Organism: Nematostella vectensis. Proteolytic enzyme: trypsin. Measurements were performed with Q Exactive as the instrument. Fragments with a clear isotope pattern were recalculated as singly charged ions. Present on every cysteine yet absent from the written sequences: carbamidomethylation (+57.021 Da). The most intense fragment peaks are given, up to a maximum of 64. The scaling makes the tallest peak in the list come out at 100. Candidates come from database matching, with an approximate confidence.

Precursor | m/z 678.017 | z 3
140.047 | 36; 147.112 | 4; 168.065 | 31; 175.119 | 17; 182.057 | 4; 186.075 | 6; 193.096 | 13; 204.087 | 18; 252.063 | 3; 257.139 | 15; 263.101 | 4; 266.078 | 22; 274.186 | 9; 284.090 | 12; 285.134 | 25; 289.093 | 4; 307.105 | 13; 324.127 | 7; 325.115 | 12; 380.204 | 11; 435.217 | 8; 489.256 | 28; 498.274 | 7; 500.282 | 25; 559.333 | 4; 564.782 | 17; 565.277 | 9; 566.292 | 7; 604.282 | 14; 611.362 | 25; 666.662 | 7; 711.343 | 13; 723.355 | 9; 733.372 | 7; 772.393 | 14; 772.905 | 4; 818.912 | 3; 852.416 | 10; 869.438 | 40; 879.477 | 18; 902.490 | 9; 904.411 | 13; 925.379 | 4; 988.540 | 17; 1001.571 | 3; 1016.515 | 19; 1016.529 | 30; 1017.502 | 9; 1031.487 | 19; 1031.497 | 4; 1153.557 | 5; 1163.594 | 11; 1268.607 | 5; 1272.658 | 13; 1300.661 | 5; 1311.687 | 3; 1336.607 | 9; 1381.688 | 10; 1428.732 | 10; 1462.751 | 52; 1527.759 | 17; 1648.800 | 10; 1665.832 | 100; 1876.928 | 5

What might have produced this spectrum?
RNNIIPNGHFHKDWQR
Posterior probability: 99%

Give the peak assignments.
- y1, 175.12
- y3, 489.26
- y4, 604.28
- y6, 869.44
- y6 2+, 435.22
- y7, 1016.52
- y8, 1153.56
- y11 2+, 711.34
- b4, 498.27
- b5, 611.36
- b8, 879.48
- b9, 1016.53
- b10, 1163.59
- b11, 1300.66
- b13 2+, 772.39
- y6-NH3, 852.42
- a9, 988.54

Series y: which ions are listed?
y1, y3, y4, y6, y7, y8 and y11.

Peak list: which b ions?
b4, b5, b8, b9, b10, b11 and b13.

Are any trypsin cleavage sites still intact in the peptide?
Yes, 2; the enzyme did not cut after R1 and K12.